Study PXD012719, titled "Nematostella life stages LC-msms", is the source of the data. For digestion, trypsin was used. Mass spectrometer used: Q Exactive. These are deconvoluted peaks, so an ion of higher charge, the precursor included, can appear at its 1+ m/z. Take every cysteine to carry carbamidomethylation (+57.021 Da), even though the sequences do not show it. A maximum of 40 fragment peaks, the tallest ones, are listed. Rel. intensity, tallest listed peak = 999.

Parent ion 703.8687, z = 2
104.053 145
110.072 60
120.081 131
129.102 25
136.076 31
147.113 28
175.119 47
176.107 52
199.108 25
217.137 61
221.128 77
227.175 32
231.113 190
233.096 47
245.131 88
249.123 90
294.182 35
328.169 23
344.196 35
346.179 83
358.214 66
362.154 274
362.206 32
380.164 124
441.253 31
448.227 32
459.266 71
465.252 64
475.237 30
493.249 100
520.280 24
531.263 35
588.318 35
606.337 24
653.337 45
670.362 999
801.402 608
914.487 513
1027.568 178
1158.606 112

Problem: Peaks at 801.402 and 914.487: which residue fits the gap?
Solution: The gap equals 113.085 and corresponds to leucine or isoleucine (L/I), which has a residue mass of 113.084.

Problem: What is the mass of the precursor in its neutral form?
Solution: (m/z − 1.00728) × 2 = 1405.723 Da.

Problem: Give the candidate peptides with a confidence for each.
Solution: {"FTMLLMPNGNIR": "very strong"}

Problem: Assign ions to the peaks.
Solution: [(104.053, "immonium M"), (120.081, "immonium F"), (175.119, "y1+"), (217.137, "ML-CO internal"), (221.128, "a2+"), (227.175, "LL internal"), (231.113, "b2-H2O+"), (233.096, "TM internal"), (245.131, "ML internal"), (249.123, "b2+"), (328.169, "TML-H2O internal"), (346.179, "TML internal"), (358.214, "MLL internal"), (362.154, "b3-H2O+"), (380.164, "b3+"), (441.253, "y4-H2O+"), (459.266, "y4+"), (465.252, "a4+"), (475.237, "b4-H2O+"), (493.249, "b4+"), (588.318, "b5-H2O+"), (606.337, "b5+"), (653.337, "y6-NH3+"), (670.362, "y6+"), (801.402, "y7+"), (914.487, "y8+"), (1027.568, "y9+"), (1158.606, "y10+")]

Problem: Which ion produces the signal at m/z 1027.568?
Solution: The ion y9+ gives the peak at m/z 1027.568; it corresponds to the last 9 residues (LLMPNGNIR), charge 1+.